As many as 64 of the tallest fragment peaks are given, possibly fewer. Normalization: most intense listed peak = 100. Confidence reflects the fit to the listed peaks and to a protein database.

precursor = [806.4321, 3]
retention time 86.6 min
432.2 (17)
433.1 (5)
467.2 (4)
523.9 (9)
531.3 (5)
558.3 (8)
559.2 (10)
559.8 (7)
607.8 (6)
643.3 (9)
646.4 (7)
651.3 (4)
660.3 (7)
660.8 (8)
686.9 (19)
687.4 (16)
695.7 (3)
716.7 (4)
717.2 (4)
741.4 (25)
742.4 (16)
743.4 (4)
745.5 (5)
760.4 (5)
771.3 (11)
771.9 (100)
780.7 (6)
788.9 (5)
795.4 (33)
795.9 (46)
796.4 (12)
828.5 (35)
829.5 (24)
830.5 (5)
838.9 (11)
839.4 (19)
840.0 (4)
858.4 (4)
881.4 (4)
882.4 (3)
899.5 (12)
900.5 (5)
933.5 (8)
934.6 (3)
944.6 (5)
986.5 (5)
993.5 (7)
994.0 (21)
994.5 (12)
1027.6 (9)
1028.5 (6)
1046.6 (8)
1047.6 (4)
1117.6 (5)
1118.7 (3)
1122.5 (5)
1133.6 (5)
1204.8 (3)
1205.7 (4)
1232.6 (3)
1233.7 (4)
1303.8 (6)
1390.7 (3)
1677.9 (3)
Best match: [TMTpro]-ELLDSALADSAQASPLVQER - very strong, 99%
PTMs: a TMTpro tag on the N-terminus | Share of listed intensity explained: 38% | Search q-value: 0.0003 | Protein's organism: Streptomyces formicae | Observed mass: 2416.274 Da | Order taken from the database: E1-A6, S10-A11, P15-L16, Q18-R20
Assignments: 432.2 [y3], 433.1 [y3 13C], 523.9 [b7^2], 531.3 [y4], 559.2 [b8^2], 741.4 [y6], 795.9 [b13^2], 828.5 [y7], 839.4 [b14^2], 881.4 [y8-H2O], 899.5 [y8], 900.5 [y8 13C], 933.5 [b6], 934.6 [b6 13C], 994.0 [b17^2], 1027.6 [y9], 1046.6 [b7], 1047.6 [b7 13C], 1117.6 [b8], 1118.7 [b8 13C], 1232.6 [b9], 1390.7 [b11]

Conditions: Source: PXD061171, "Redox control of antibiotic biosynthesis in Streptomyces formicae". The biological material was derived from Streptomyces formicae. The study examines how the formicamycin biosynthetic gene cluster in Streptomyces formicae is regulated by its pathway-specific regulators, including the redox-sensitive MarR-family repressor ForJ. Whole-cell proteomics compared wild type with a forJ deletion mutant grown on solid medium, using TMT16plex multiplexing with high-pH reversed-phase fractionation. Conditions of this sample: material: whole-cell biomass; medium: SFM agar; time: 5 days growth. Proteolysis: trypsin. Peptides were fragmented with CID and the spectra were recorded on Orbitrap Eclipse. The fragment scans are low resolution (about ±0.5 m/z).